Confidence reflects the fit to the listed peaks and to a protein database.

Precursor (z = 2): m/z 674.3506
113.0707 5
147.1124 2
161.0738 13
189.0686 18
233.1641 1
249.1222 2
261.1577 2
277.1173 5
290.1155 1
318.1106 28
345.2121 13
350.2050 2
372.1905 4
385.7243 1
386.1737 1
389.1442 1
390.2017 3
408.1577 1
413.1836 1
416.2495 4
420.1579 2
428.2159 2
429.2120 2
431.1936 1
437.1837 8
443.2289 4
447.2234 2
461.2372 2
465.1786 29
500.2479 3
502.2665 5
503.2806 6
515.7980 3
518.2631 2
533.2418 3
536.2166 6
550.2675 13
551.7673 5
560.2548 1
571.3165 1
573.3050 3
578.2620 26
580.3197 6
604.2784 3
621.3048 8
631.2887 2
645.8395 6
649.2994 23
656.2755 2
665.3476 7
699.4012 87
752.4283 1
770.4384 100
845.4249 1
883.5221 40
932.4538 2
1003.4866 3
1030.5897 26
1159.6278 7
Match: GMEFIAPVSAPTK (confident, 99%)
Formula: C61H98N14O18S
Calculated monoisotopic mass: 1346.6904 Da
Precursor mass error: -2.8 ppm
Cleavages seen: 10 of 12
Neutral mass: 1346.687 Da
Residues the ladder does not order: P7-V8, P11-T12
Fragment matches: 147.1124 -> y1, 161.0738 -> a2, 189.0686 -> b2, 233.1641 -> internal-FI-CO, 249.1222 -> internal-EF-CO, 261.1577 -> internal-FI, 277.1173 -> internal-EF, 290.1155 -> a3, 318.1106 -> b3, 345.2121 -> y3, 350.2050 -> y7(2+), 372.1905 -> internal-EFI-H2O, 385.7243 -> y8(2+), 390.2017 -> internal-EFI, 408.1577 -> internal-MEF, 416.2495 -> y4, 437.1837 -> a4, 461.2372 -> internal-EFIA, 465.1786 -> b4, 503.2806 -> y5, 515.7980 -> y10(2+), 550.2675 -> a5, 560.2548 -> b5-H2O, 571.3165 -> y11-H2O(2+), 578.2620 -> b5, 580.3197 -> y11(2+), 621.3048 -> a6, 631.2887 -> b6-H2O, 645.8395 -> y12(2+), 649.2994 -> b6, 665.3476 -> p-H2O(2+), 699.4012 -> y7, 752.4283 -> y8-H2O, 770.4384 -> y8, 845.4249 -> b8, 883.5221 -> y9, 932.4538 -> b9, 1003.4866 -> b10, 1030.5897 -> y10, 1159.6278 -> y11

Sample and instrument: The sample: run type: standard. Frag. method: HCD. Origin: chemical peptide synthesis.